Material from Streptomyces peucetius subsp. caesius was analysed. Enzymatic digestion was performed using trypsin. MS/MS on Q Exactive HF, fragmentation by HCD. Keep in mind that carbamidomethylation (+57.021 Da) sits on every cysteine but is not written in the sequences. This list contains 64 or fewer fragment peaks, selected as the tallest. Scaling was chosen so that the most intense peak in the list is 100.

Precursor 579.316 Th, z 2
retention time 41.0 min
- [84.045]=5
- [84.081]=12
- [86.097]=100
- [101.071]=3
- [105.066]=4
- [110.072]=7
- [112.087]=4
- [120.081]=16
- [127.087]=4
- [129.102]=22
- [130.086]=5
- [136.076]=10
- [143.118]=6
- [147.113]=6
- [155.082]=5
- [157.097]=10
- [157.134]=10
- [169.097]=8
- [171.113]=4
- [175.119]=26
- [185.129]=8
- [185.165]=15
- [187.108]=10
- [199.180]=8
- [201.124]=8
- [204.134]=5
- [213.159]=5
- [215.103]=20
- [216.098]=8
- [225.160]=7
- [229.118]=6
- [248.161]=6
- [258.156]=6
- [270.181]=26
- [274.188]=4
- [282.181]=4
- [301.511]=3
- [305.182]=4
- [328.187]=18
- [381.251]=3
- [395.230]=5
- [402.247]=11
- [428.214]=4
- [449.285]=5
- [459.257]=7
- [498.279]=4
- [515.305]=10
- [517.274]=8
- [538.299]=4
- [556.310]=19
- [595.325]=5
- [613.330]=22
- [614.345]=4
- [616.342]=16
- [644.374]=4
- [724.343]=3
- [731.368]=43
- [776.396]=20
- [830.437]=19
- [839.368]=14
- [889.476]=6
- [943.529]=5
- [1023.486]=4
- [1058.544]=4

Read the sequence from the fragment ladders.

Neutral mass 1156.617 Da (precursor m/z 579.316, 2+).

y ions in order from the C-terminus, measured from water plus a proton (19.018):
y1 175.119: +156.101 = R
y2 274.188: +99.069 = V
y3 402.247: +128.059 = Q
y4 517.274: +115.027 = D
y5 616.342: +99.068 = V
y6 731.368: +115.026 = D
y7 830.437: +99.069 = V
y8 943.529: +113.092 = L/I
y9 1058.544: +115.015 = D
Subtracting the last y ion from MH+: 99.08 = V

b-ion ladder, read starting at the N-terminus, from a single proton (1.007):
b2 215.103: +214.096 = a gap that could be D + V
b3 328.187: +113.084 = L/I

Assigned peptide VDLVDVDQVR, theoretical mass 1156.609 Da. The masses do not tell L from I, so that choice is not read from the ladders.

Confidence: very strong, 99%
Interpreted peaks: {"immonium Q-NH3": 84.045, "immonium L/I": 86.097, "immonium Q": 101.071, "immonium R-NH3": 112.087, "y1": 175.119, "internal-LV-CO": 185.165, "a2": 187.108, "internal-DL-CO": 201.124, "internal-LV": 213.159, "b2": 215.103, "internal-DL": 229.118, "y2": 274.188, "b3": 328.187, "y3": 402.247, "y4": 517.274, "y5": 616.342, "y6": 731.368, "y7": 830.437, "y8": 943.529, "y9": 1058.544}